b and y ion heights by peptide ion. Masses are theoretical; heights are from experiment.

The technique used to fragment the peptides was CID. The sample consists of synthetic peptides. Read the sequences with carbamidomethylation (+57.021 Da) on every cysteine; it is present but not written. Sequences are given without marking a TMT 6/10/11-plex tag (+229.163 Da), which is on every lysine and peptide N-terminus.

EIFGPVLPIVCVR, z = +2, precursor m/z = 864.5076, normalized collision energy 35
mz: 274.187, int: 1 "y2"
mz: 359.213, int: 57 "b1"
mz: 434.218, int: 5 "y3"
mz: 472.297, int: 62 "b2"
mz: 478.292, int: 2 "y8 2+"
mz: 533.286, int: 5 "y4"
mz: 619.365, int: 60 "b3"
mz: 646.370, int: 2 "y5"
mz: 676.387, int: 58 "b4"
mz: 743.423, int: 54 "y6"
mz: 773.440, int: 5 "b5"
mz: 856.507, int: 15 "y7"
mz: 872.508, int: 24 "b6"
mz: 955.576, int: 3 "y8"
mz: 985.592, int: 66 "b7"
mz: 1052.629, int: 66 "y9"
mz: 1082.645, int: 2 "b8"
mz: 1109.650, int: 100 "y10"
mz: 1195.729, int: 12 "b9"
mz: 1256.718, int: 95 "y11"
mz: 1294.797, int: 11 "b10"
mz: 1369.802, int: 41 "y12"
mz: 1454.828, int: 3 "b11"
mz: 1553.896, int: 7 "b12"

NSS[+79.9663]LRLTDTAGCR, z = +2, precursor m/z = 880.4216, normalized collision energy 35
mz: 344.213, int: 4 "b1"
mz: 392.171, int: 1 "y3"
mz: 431.245, int: 2 "b2"
mz: 463.208, int: 3 "y4"
mz: 490.760, int: 2 "b6 2+"
mz: 564.256, int: 100 "y5"
mz: 581.803, int: 1 "y10 2+"
mz: 598.244, int: 1 "b3"
mz: 649.321, int: 2 "b9 2+"
mz: 665.303, int: 3 "y11 2+"
mz: 679.283, int: 7 "y6"
mz: 684.840, int: 2 "b10 2+"
mz: 708.819, int: 5 "y12 2+"
mz: 711.328, int: 2 "b4"
mz: 713.350, int: 1 "b11 2+"
mz: 780.331, int: 5 "y7"
mz: 793.366, int: 6 "b12 2+"
mz: 867.429, int: 4 "b5"
mz: 893.415, int: 9 "y8"
mz: 980.513, int: 3 "b6"
mz: 1049.516, int: 6 "y9"
mz: 1081.560, int: 3 "b7"
mz: 1162.600, int: 10 "y10"
mz: 1196.587, int: 52 "b8"
mz: 1329.598, int: 1 "y11"
mz: 1368.672, int: 1 "b10"
mz: 1416.630, int: 1 "y12"
mz: 1585.724, int: 2 "b12"

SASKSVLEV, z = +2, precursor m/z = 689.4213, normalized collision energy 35
mz: 317.202, int: 2 "b1"
mz: 388.239, int: 2 "b2"
mz: 416.768, int: 6 "b4 2+"
mz: 460.284, int: 14 "b5 2+"
mz: 475.271, int: 1 "b3"
mz: 495.805, int: 19 "y7 2+"
mz: 509.818, int: 28 "b6 2+"
mz: 566.361, int: 51 "b7 2+"
mz: 630.882, int: 100 "b8 2+"
mz: 903.571, int: 2 "y6"
mz: 919.561, int: 1 "b5"
mz: 990.603, int: 4 "y7"
mz: 1018.630, int: 2 "b6"
mz: 1061.640, int: 3 "y8"
mz: 1131.714, int: 1 "b7"

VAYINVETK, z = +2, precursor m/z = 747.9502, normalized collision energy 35
mz: 329.239, int: 62 "b1"
mz: 376.276, int: 28 "y1"
mz: 400.276, int: 68 "b2"
mz: 477.323, int: 79 "y2"
mz: 563.339, int: 100 "b3"
mz: 606.366, int: 65 "y3"
mz: 676.423, int: 69 "b4"
mz: 705.434, int: 37 "y4"
mz: 790.466, int: 47 "b5"
mz: 819.477, int: 100 "y5"
mz: 889.534, int: 42 "b6"
mz: 932.561, int: 74 "y6"
mz: 1018.577, int: 52 "b7"
mz: 1095.625, int: 60 "y7"
mz: 1119.625, int: 14 "b8"
mz: 1166.662, int: 99 "y8"

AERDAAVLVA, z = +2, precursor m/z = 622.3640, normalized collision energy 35
mz: 189.123, int: 1 "y2"
mz: 301.207, int: 1 "b1"
mz: 302.207, int: 2 "y3"
mz: 386.711, int: 2 "b5 2+"
mz: 401.276, int: 1 "y4"
mz: 422.230, int: 7 "b6 2+"
mz: 430.250, int: 4 "b2"
mz: 471.764, int: 26 "b7 2+"
mz: 472.313, int: 14 "y5"
mz: 528.306, int: 100 "b8 2+"
mz: 543.350, int: 2 "y6"
mz: 577.840, int: 92 "b9 2+"
mz: 586.351, int: 3 "b3"
mz: 701.378, int: 5 "b4"
mz: 772.415, int: 1 "b5"
mz: 814.478, int: 3 "y8"
mz: 843.452, int: 4 "b6"
mz: 942.521, int: 15 "b7"
mz: 943.521, int: 8 "y9"
mz: 1055.605, int: 19 "b8"

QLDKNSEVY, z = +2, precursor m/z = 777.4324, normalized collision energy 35
mz: 358.229, int: 9 "b1"
mz: 471.313, int: 4 "b2"
mz: 472.302, int: 6 "b4 2+"
mz: 529.324, int: 12 "b5 2+"
mz: 572.840, int: 12 "b6 2+"
mz: 586.340, int: 48 "b3"
mz: 637.361, int: 68 "b7 2+"
mz: 686.895, int: 100 "b8 2+"
mz: 943.598, int: 1 "b4"
mz: 968.525, int: 38 "y6"
mz: 1057.641, int: 1 "b5"
mz: 1083.552, int: 7 "y7"
mz: 1144.673, int: 1 "b6"
mz: 1196.636, int: 8 "y8"

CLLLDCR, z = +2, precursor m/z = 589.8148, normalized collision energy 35
mz: 175.119, int: 1 "y1"
mz: 335.150, int: 90 "y2"
mz: 390.201, int: 3 "b1"
mz: 450.177, int: 2 "y3"
mz: 503.285, int: 3 "b2"
mz: 563.261, int: 2 "y4"
mz: 616.369, int: 6 "b3"
mz: 676.345, int: 2 "y5"
mz: 729.453, int: 4 "b4"
mz: 789.429, int: 2 "y6"
mz: 844.480, int: 100 "b5"
mz: 1004.511, int: 2 "b6"

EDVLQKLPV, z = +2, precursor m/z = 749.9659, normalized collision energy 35
mz: 359.213, int: 2 "b1"
mz: 474.240, int: 12 "b2"
mz: 570.863, int: 1 "y8 2+"
mz: 573.308, int: 5 "b3"
mz: 586.358, int: 42 "b6 2+"
mz: 642.900, int: 100 "b7 2+"
mz: 685.481, int: 3 "y4"
mz: 686.392, int: 5 "b4"
mz: 691.426, int: 7 "b8 2+"
mz: 813.540, int: 3 "y5"
mz: 814.451, int: 5 "b5"
mz: 926.624, int: 4 "y6"
mz: 1025.692, int: 7 "y7"
mz: 1140.719, int: 2 "y8"
mz: 1171.709, int: 1 "b6"
mz: 1284.793, int: 2 "b7"

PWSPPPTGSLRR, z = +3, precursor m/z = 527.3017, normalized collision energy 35
mz: 175.119, int: 16 "y1"
mz: 331.220, int: 3 "y2"
mz: 393.733, int: 6 "y7 2+"
mz: 442.259, int: 22 "y8 2+"
mz: 444.304, int: 6 "y3"
mz: 490.785, int: 66 "y9 2+"
mz: 513.302, int: 34 "b2"
mz: 534.301, int: 6 "y10 2+"
mz: 588.358, int: 12 "y5"
mz: 600.334, int: 100 "b3"
mz: 627.341, int: 12 "y11 2+"
mz: 689.405, int: 19 "y6"
mz: 703.393, int: 81 "b11 2+"
mz: 786.458, int: 31 "y7"
mz: 883.511, int: 9 "y8"

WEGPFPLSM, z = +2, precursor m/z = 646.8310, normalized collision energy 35
mz: 237.090, int: 11 "y2"
mz: 416.250, int: 4 "b1"
mz: 447.227, int: 64 "y4"
mz: 545.292, int: 9 "b2"
mz: 594.296, int: 2 "y5"
mz: 602.314, int: 4 "b3"
mz: 691.348, int: 1 "y6"
mz: 748.370, int: 8 "y7"
mz: 846.435, int: 100 "b5"
mz: 877.412, int: 3 "y8"
mz: 1056.572, int: 31 "b7"
mz: 1143.604, int: 3 "b8"

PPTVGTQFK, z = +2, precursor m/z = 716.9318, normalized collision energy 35
mz: 327.223, int: 2 "b1"
mz: 376.276, int: 28 "y1"
mz: 523.344, int: 30 "y2"
mz: 525.323, int: 24 "b3"
mz: 553.824, int: 2 "y8 2+"
mz: 624.392, int: 39 "b4"
mz: 651.403, int: 15 "y3"
mz: 681.413, int: 12 "b5"
mz: 752.450, int: 16 "y4"
mz: 782.461, int: 12 "b6"
mz: 809.472, int: 94 "y5"
mz: 908.540, int: 26 "y6"
mz: 910.520, int: 28 "b7"
mz: 1009.588, int: 15 "y7"
mz: 1057.588, int: 23 "b8"
mz: 1106.641, int: 100 "y8"

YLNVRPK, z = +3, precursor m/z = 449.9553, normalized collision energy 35
mz: 188.642, int: 2 "y1 2+"
mz: 237.168, int: 10 "y2 2+"
mz: 315.218, int: 4 "y3 2+"
mz: 364.753, int: 61 "y4 2+"
mz: 376.276, int: 17 "y1"
mz: 393.234, int: 12 "b1"
mz: 421.774, int: 6 "y5 2+"
mz: 438.269, int: 41 "b5 2+"
mz: 473.328, int: 100 "y2"
mz: 478.316, int: 12 "y6 2+"
mz: 486.795, int: 4 "b6 2+"
mz: 506.318, int: 15 "b2"
mz: 620.361, int: 30 "b3"
mz: 719.429, int: 10 "b4"

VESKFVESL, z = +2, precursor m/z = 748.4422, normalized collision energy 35
mz: 329.239, int: 6 "b1"
mz: 451.789, int: 10 "b4 2+"
mz: 458.281, int: 11 "b2"
mz: 525.323, int: 31 "b5 2+"
mz: 545.313, int: 2 "b3"
mz: 574.858, int: 42 "b6 2+"
mz: 639.379, int: 100 "b7 2+"
mz: 682.895, int: 32 "b8 2+"
mz: 902.571, int: 2 "b4"
mz: 951.571, int: 4 "y6"
mz: 1038.603, int: 16 "y7"
mz: 1049.640, int: 2 "b5"
mz: 1148.708, int: 2 "b6"
mz: 1167.646, int: 14 "y8"
mz: 1277.751, int: 1 "b7"